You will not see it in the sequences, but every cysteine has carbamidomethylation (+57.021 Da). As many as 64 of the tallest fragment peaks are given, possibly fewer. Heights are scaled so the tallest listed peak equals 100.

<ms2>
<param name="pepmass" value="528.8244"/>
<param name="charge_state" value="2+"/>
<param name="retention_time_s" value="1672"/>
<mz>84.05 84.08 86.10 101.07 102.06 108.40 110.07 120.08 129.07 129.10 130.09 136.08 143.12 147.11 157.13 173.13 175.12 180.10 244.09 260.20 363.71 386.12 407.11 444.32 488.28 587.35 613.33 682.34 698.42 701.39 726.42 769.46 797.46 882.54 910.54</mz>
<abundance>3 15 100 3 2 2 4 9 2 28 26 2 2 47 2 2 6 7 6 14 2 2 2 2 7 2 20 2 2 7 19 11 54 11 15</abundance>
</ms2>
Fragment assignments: 84.05 -> imm. E-H2O, 84.08 -> imm. K-NH3, 86.10 -> imm. L/I, 102.06 -> imm. E, 129.10 -> y1-H2O, 130.09 -> y1-NH3, 147.11 -> y1, 260.20 -> y2, 363.71 -> b6²⁺, 444.32 -> y4, 613.33 -> b5, 698.42 -> a6, 726.42 -> b6, 769.46 -> a7, 797.46 -> b7, 882.54 -> a8, 910.54 -> b8
Proposed peptide: REVVELAIK
Assignment confidence: 0.98
Mods: none
Formula: C47H85N13O14
Mass error: +0.3 ppm
Backbone bonds with an ion: 4 of 8
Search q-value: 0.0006
Species: Caulobacter vibrioides
Measured neutral mass: 1055.634 Da
Residues whose order the peaks leave open: R1-E5
Looks chimeric with: AGDLNVALER, charge 2, m/z 529.29; its peaks: 129.07 -> b2, 175.12 -> y1, 244.09 -> b3, 488.28 -> y4, 587.35 -> y5, 701.39 -> y6

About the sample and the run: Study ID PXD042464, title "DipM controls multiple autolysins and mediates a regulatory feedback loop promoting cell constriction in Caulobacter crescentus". Species sampled: Caulobacter vibrioides. Conditions of this sample: strain: NA1000 derivative; material: cells; extract: anti-FLAG co-immunoprecipitation after formaldehyde crosslinking. The peptides come from proteins digested with trypsin. Measured on Q Exactive Plus (HCD).